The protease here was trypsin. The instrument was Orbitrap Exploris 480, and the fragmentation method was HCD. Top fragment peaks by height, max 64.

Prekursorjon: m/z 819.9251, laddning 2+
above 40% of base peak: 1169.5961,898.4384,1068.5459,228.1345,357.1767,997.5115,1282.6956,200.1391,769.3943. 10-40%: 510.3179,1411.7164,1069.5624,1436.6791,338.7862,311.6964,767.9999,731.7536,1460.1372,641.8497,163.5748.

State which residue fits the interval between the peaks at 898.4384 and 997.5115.
A residue mass of 99.0684, that of valine (V), matches the observed gap of 99.0731.

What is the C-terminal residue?
Arginine, written R.

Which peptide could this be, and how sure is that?
NLELTAVEGSDVHVR (very strong, 99%)

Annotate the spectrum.
200.1391 [a2]; 228.1345 [b2]; 357.1767 [b3]; 510.3179 [y4]; 641.8497 [y12++]; 769.3943 [y7]; 898.4384 [y8]; 997.5115 [y9]; 1068.5459 [y10]; 1169.5961 [y11]; 1282.6956 [y12]; 1411.7164 [y13]

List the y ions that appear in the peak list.
y4, y7, y8, y9, y10, y11, y12 and y13.

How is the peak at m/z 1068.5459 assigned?
The peak at m/z 1068.5459 comes from y10, that is, the last 10 residues (AVEGSDVHVR), charge 1+.

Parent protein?
Enoyl-[acyl-carrier-protein] reductase, mitochondrial (Mecr, Q9DCS3), residues 62 to 76.